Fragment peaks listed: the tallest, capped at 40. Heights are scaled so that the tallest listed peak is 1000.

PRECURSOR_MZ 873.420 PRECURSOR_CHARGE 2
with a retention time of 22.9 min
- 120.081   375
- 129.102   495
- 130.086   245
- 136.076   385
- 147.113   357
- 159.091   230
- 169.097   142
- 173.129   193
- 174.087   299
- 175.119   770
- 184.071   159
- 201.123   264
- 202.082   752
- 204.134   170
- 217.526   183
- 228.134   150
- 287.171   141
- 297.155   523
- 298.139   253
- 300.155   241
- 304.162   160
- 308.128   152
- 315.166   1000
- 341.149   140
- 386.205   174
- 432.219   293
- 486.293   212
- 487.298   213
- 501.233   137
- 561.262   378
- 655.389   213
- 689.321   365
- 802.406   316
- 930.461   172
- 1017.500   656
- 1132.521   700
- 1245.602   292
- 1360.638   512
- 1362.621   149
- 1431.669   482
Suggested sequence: NSLADLDSQLQEQER
Chance of being right: 99%
Not ruled out: none close
Theoretical neutral mass: 1744.8228 Da
Share of listed intensity explained: 71%
Peak identities: int. SL-CO = 173.129, a2 = 174.087, y1 = 175.119, b2-H2O = 184.071, int. SL = 201.123, b2 = 202.082, a3 = 287.171, b3-H2O = 297.155, b3-NH3 = 298.139, int. LAD = 300.155, y2 = 304.162, b3 = 315.166, b4 = 386.205, y3 = 432.219, b5 = 501.233, y4 = 561.262, y5 = 689.321, y6 = 802.406, y7 = 930.461, y8 = 1017.500, y9 = 1132.521, y10 = 1245.602, y11 = 1360.638, y12 = 1431.669

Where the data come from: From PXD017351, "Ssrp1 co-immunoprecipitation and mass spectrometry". Source species: Mus musculus. Sample details: strain: E14 embryonic stem cells; material: cells; treatment: control: 3HA tag only (empty pCAG-3HA); extract: anti-HA immunoprecipitation. The sample was digested using trypsin. MS/MS on Q Exactive, fragmentation by HCD.